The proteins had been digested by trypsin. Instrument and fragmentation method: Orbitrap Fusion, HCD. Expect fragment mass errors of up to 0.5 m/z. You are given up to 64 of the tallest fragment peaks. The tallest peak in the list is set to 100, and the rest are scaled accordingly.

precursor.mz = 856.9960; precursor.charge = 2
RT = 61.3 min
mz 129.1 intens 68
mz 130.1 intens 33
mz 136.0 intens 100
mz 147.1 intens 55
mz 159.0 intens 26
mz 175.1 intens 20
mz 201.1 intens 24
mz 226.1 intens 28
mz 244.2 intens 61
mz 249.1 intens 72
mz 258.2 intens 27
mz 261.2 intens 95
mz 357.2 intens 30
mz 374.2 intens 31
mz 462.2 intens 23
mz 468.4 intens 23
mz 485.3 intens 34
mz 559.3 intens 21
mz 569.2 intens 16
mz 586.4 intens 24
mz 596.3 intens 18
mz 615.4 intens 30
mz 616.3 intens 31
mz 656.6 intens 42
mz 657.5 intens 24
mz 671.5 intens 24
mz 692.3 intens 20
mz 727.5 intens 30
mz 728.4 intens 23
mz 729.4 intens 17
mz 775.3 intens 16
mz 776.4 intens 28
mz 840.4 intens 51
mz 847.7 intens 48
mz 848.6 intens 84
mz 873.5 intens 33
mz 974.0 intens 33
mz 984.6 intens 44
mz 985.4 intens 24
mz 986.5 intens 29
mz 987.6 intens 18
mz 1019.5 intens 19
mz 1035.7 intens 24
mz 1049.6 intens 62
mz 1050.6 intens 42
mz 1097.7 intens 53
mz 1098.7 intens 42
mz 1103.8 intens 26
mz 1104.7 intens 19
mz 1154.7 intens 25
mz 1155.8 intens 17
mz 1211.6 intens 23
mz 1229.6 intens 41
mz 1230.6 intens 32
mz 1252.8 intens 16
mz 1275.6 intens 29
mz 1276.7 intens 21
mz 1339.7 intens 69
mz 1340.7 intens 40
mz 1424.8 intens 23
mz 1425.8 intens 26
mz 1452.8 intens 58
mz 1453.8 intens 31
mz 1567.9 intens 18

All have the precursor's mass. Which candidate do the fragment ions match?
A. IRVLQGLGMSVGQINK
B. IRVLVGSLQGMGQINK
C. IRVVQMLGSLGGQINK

C
How many b and y ions does each candidate match? 11 for A, 9 for B and 18 for C.

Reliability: 99%
Assigned peaks: y1 at 147.1; y2 at 261.2; y3 at 374.2; y5 at 559.3; y6 at 616.3; y9 at 873.5; y10 at 986.5; b4 at 468.4; b5 at 596.3; b6 at 727.5; b7 at 840.4; b9 at 984.6; b10 at 1097.7; b11 at 1154.7; b12 at 1211.6; b13 at 1339.7; b14 at 1452.8; y1-18 at 129.1; y3-17 at 357.2; y14-18 at 1425.8; a14 at 1424.8; precursor-18^2+ at 847.7; b9 isotope at 985.4; y10 isotope at 987.6; b10 isotope at 1098.7; b11 isotope at 1155.8; b13 isotope at 1340.7; b14 isotope at 1453.8